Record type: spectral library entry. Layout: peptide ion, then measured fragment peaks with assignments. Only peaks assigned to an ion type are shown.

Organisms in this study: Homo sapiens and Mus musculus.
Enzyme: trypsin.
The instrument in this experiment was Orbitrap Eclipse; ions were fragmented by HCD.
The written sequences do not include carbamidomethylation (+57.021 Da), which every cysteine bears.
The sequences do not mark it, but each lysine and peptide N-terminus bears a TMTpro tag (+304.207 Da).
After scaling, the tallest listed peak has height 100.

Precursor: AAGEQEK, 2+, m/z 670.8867
258.108   14 = internal AGE
305.214   84 = tag ion
348.257   38 = a1
376.251   89 = b1
419.291   12 = a2
447.289   52 = b2
451.320   100 = y1
476.316   12 = a3
504.309   23 = b3
580.362   31 = y2
605.357   20 = a4
633.352   35 = b4
708.423   16 = y3
733.416   14 = a5
761.408   12 = b5
890.451   20 = b6
965.521   20 = y6
Confidence: very high, 98%

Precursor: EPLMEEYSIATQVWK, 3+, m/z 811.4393
136.075   39 = imm. Y
159.091   6 = imm. W
173.128   9 = internal SI-28
183.112   5 = internal SI-18
183.149   7 = internal PL-28
201.123   8 = internal SI
211.144   7 = internal PL
230.113   13 = internal TQ
233.092   9 = internal YS-18
241.082   8 = internal EE-18
251.102   5 = internal YS
259.092   17 = internal EE
261.090   14 = internal ME
305.214   17 = tag ion
390.132   9 = internal MEE
406.262   7 = a1
434.257   75 = b1
451.320   70 = y1
531.310   10 = b2
600.269   5 = internal PLMEE
616.398   10 = a3
637.399   84 = y2
644.394   100 = b3
736.468   22 = y3
747.440   5 = a4
775.434   63 = b4
847.500   5 = y4-17
864.526   6 = y4
876.479   5 = a5
904.476   45 = b5
965.573   8 = y5
1005.523   5 = a6
1033.519   65 = b6
1196.582   10 = b7
1265.604   34 = b8-18
1283.615   11 = b8
Confidence: very high, 99%

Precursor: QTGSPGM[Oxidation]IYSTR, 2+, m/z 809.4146
136.075   5 = imm. Y
175.119   21 = y1
259.140   14 = y2-17
276.166   8 = y2
305.214   10 = tag ion
346.172   8 = y3-17
363.198   5 = y3
405.277   11 = a1
433.273   28 = b1
509.235   7 = y4-17
526.262   9 = y4
534.320   8 = b2
639.345   11 = y5
650.379   14 = a4
660.363   7 = b4-18
678.374   28 = b4
777.415   100 = prec-64(2+)
832.447   12 = b6
876.456   28 = y8-64
915.485   16 = b7-64
963.489   6 = y9-64
979.481   8 = b7
1020.510   20 = y10-64
1028.568   7 = b8-64
1121.557   31 = y11-64
1324.658   15 = b10-18
1425.690   6 = b11-18
Confidence: very high, 99%

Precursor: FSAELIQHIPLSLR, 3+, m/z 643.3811
120.081   37 = imm. F
158.092   4 = y1-17
173.128   5 = internal LS-28
175.119   15 = y1
183.149   9 = internal IP-28
201.123   5 = internal LS
211.144   11 = internal IP
223.155   9 = internal HI-28
251.150   6 = internal HI
266.125   5 = internal QH
298.176   8 = internal PLS
305.215   13 = tag ion
324.228   4 = internal IPL
358.209   5 = y3-17
379.209   6 = internal IQH
411.260   5 = internal IPLS
452.283   10 = b1
521.304   4 = b2-18
539.315   13 = b2
568.345   14 = y5-17
585.372   100 = y5
610.352   21 = b3
637.384   16 = prec-18(3+)
698.456   26 = y6
711.400   10 = a4
739.395   93 = b4
824.484   7 = a5
835.515   34 = y7
852.478   62 = b5
946.548   9 = y8-17
963.573   20 = y8
965.563   20 = b6
1076.656   9 = y9
1093.620   19 = b7
Confidence: very high, 99%

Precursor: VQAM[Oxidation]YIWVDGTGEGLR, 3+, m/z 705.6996
136.076   54 = imm. Y
158.092   7 = y1-17
159.092   32 = imm. W
175.119   18 = y1
305.215   13 = tag ion
345.225   21 = y3
376.288   8 = a1
404.283   34 = b1
474.268   5 = y4
531.289   9 = y5
532.342   43 = b2
575.386   8 = a3
603.379   100 = b3
632.337   5 = y6
671.348   6 = y7-18
686.416   26 = b4-64
689.358   81 = y7
750.414   78 = b4
786.373   5 = y8-18
804.385   55 = y8
849.479   16 = b5-64
885.482   10 = a5
903.453   40 = y9
913.477   37 = b5
962.563   6 = b6-64
1026.561   13 = b6
1089.532   61 = y10
1202.616   9 = y11
Confidence: very high, 99%